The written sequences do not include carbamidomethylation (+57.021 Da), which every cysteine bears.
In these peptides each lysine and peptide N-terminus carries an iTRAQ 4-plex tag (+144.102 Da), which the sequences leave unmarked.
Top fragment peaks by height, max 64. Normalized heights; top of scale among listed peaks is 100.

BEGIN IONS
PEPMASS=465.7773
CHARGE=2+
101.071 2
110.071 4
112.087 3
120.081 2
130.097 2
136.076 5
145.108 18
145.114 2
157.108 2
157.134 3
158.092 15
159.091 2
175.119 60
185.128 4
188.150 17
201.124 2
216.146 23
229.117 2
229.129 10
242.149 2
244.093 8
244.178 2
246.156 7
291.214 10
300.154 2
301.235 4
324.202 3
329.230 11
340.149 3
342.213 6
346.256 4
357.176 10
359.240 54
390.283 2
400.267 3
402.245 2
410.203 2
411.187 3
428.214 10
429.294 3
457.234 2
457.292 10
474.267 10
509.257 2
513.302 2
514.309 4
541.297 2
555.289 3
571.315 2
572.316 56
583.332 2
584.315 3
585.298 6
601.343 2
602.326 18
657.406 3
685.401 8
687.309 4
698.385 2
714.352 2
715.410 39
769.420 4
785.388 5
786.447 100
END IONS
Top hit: ALQDLAR (99%)
Formula: C37[13C]3H71N12[15N]O12
Cleavages seen: 6 of 6
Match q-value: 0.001
Order not shown by the fragments: none
Matched peaks: y1 at 175.119; y2 at 246.156; y3 at 359.240; y4 at 474.267; y5 at 602.326; y6 at 715.410; b1 at 216.146; b2 at 329.230; b3 at 457.292; b4 at 572.316; b5 at 685.401; y1-H2O at 157.108; y1-NH3 at 158.092; y2-NH3 at 229.129; y3-NH3 at 342.213; y5-H2O at 584.315; y5-NH3 at 585.298; y6-NH3 at 698.385; b4-NH3 at 555.289; a1 at 188.150; a2 at 301.235; a3 at 429.294; a5 at 657.406; internal LA-CO at 157.134; internal LA at 185.128; internal DL-CO at 201.124; internal DL at 229.117; internal LQ at 242.149; internal QD at 244.093; internal DLA at 300.154; internal LQD at 357.176; internal QDLA at 428.214; immonium Q at 101.071; immonium R-NH3 at 112.087; cleaved tag at 145.108

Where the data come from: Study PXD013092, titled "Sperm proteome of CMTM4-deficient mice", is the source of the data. Species: Mus musculus. Conditions of this sample: material: sperm; itraq mix: Cmtm4 knockout and wild type. The digest was prepared with trypsin. Mass spectrometer used: Q Exactive.